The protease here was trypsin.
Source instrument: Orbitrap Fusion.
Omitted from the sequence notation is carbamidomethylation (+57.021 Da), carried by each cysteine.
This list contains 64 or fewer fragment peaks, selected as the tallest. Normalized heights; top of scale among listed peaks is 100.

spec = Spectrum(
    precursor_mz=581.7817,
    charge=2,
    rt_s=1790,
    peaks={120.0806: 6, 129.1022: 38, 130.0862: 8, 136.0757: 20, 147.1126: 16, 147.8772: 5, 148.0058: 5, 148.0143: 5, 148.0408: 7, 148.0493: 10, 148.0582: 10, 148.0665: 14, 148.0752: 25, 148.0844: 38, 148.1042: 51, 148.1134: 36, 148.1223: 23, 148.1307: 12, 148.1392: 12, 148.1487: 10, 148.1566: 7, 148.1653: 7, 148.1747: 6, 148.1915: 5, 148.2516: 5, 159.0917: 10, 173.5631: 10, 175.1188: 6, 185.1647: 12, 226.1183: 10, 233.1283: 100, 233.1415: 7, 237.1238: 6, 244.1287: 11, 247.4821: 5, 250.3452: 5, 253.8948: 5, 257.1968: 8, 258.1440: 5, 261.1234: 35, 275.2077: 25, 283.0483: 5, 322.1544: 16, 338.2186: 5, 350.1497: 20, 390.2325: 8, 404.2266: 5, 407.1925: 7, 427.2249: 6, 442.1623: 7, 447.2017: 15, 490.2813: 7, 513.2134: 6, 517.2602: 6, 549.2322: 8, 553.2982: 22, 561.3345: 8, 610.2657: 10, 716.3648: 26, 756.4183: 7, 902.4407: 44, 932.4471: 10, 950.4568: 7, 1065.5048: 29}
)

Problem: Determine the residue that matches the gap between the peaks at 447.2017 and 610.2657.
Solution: The gap is 163.0640, which matches tyrosine (Y), residue mass 163.0633.

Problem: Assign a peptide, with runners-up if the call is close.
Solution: PYWYYDKK
Conf.: 0.99
Alternatives: none

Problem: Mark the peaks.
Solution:
y1-H2O	129.1022
y1-NH3	130.0862
immonium Y	136.0757
y1	147.1126
immonium W	159.0917
a2	233.1283
y2-H2O	257.1968
b2	261.1234
y2	275.2077
y3	390.2325
YDK internal	407.1925
YYD internal	442.1623
b3	447.2017
YWY internal	513.2134
y4	553.2982
b4	610.2657
y5	716.3648
y6	902.4407
y7	1065.5048